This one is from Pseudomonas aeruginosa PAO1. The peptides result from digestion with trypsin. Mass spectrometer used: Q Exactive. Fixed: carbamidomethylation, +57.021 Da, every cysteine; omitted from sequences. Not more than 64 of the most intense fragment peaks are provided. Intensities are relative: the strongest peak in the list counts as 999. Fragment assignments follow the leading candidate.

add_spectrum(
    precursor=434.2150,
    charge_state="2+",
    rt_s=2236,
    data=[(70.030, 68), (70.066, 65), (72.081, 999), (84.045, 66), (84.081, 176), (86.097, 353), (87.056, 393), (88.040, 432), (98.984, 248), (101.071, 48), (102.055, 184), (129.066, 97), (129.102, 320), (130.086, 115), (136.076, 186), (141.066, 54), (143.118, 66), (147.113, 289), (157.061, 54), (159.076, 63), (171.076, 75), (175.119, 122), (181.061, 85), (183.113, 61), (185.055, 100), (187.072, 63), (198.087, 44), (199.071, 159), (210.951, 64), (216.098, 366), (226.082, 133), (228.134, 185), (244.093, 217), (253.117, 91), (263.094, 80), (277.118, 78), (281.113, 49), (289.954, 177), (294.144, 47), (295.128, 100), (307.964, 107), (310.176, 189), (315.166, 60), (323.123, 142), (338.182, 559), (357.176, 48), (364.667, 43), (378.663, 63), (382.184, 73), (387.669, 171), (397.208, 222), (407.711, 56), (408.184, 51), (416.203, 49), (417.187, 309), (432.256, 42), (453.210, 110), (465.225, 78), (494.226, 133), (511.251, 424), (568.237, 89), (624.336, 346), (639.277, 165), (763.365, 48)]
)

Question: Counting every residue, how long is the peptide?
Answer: 7 residues long.

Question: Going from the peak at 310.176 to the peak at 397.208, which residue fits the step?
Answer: Taking the difference yields 87.032, in agreement with serine (S), residue mass 87.032.

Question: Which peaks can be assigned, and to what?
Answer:
mz,ion
147.113,y_1
310.176,y_2
397.208,y_3
511.251,y_4
624.336,y_5
244.093,b_2
357.176,b_3
129.102,y_1-H2O
130.086,y_1-NH3
494.226,y_4-NH3
226.082,b_2-H2O
453.210,b_4-H2O
87.056,a_1
216.098,a_2
315.166,int(LNS)
84.045,imm E-H2O
84.081,imm K-NH3
86.097,imm L/I
102.055,imm E
136.076,imm Y

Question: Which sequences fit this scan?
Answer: NELNSYK (99%)

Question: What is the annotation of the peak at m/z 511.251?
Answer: Ion y_4 is the peak at m/z 511.251: the last 4 residues (NSYK), charge 1+.

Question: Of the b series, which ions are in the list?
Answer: b2 and b3.

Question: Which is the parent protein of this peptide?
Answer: Proline--tRNA ligase (proS, Q9I502), residues 120 to 126.